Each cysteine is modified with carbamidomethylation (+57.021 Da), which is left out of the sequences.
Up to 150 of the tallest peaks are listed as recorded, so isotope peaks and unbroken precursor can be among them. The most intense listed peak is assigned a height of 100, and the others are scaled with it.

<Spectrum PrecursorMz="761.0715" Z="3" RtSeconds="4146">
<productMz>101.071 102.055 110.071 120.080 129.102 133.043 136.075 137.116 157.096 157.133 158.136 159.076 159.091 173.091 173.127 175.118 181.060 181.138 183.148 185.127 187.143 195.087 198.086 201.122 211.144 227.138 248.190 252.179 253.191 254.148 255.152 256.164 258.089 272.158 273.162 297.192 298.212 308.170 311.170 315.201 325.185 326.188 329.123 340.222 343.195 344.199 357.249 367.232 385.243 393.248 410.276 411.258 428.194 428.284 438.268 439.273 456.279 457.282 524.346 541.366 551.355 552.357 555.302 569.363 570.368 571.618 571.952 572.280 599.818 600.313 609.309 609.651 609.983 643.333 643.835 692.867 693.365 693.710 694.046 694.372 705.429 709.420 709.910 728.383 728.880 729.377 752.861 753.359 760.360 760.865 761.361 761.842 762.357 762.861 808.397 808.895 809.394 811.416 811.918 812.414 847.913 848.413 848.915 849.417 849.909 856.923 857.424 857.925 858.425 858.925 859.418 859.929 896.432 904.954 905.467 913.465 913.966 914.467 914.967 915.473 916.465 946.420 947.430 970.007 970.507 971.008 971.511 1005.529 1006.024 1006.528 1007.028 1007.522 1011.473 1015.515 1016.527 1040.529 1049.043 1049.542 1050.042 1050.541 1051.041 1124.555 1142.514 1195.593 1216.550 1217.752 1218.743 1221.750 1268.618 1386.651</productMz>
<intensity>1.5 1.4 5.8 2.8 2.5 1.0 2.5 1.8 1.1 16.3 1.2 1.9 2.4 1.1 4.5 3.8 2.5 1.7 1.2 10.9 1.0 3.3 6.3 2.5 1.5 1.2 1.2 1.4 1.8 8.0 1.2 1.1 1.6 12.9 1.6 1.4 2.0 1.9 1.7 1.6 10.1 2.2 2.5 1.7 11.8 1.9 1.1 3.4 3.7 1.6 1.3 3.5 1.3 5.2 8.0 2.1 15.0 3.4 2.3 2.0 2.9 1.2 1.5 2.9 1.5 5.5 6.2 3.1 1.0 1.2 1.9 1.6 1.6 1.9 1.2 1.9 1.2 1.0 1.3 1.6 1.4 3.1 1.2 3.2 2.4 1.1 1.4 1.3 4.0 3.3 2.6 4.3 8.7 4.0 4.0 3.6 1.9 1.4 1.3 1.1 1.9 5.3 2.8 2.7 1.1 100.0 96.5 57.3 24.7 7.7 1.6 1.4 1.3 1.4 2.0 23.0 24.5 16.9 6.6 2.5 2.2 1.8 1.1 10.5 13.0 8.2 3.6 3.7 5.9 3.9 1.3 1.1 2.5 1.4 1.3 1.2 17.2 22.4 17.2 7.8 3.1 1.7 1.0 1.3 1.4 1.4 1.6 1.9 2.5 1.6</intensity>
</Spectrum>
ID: ALSALLPCAVSGNEVNISPGRR
P(correct): 90%
Other possibilities: nothing close
Chemical formula: C96H165N31O31S; Theoretical neutral mass: 2280.2008 Da; Cleavages seen: 11 of 21; Protein: E3 ubiquitin-protein ligase HERC2 (HERC2, O95714); Location: 907-928; Order taken from the database: A1-L2, G12-R21
Fragment annotation: y1 at 175.12, y11^2 at 599.82, y12^2 at 643.33, y13^2 at 692.87, y14^2 at 728.38, y15^2 at 808.40, y16^2 at 856.92, y17^2 at 913.47, y18^2 at 970.01, y19^2 at 1005.53, y20^2 at 1049.04, b2 at 185.13, b3 at 272.16, b4 at 343.20, b5 at 456.28, b6 at 569.36, y5-17 at 555.30, y12-17 at 1268.62, y16-18^2 at 847.91, y16-17^2 at 848.41, y17-17^2 at 904.95, y20-17^2 at 1040.53, b3-18 at 254.15, b4-18 at 325.19, b5-18 at 438.27, b6-18 at 551.36, a2 at 157.13, a4 at 315.20, a5 at 428.28, a6 at 541.37, int SA at 159.08, int LS-28 at 173.13, int LP-28 at 183.15, int LS at 201.12, int LP at 211.14, int PC at 258.09, int ALL at 298.21, int PCA at 329.12, int LSAL at 385.24, int PCAV at 428.19, immonium E at 102.06, immonium C(cam) at 133.04, a2 13C at 158.14, b3-18 13C at 255.15, b3 13C at 273.16, b4-18 13C at 326.19, b4 13C at 344.20, b5-18 13C at 439.27, b5 13C at 457.28, b6-18 13C at 552.36, b6 13C at 570.37, y12^2 13C at 643.84, y13^2 13C at 693.37, y14^2 13C at 728.88, y14^2 13C2 at 729.38, y15^2 13C at 808.90, y15^2 13C2 at 809.39, y16-17^2 13C at 848.92, y16-17^2 13C2 at 849.42, y16^2 13C at 857.42, y16^2 13C2 at 857.93, y16^2 13C3 at 858.43, y17^2 13C at 913.97, y17^2 13C2 at 914.47, y17^2 13C3 at 914.97, y18^2 13C at 970.51, y18^2 13C2 at 971.01, y18^2 13C3 at 971.51, y19^2 13C at 1006.02, y19^2 13C2 at 1006.53, y19^2 13C3 at 1007.03, y20^2 13C at 1049.54, y20^2 13C2 at 1050.04, y20^2 13C3 at 1050.54

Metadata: Sample organism: Homo sapiens. Conditions of this sample: extract: whole proteome; method: triplex SILAC (light/medium/heavy), basic reversed-phase fractionation, Q Exactive; silac mix: light lenalidomide 1 uM, medium lenalidomide 10 uM, heavy DMSO; fraction: 23. Digestion enzyme: trypsin. Precursors were fragmented using HCD.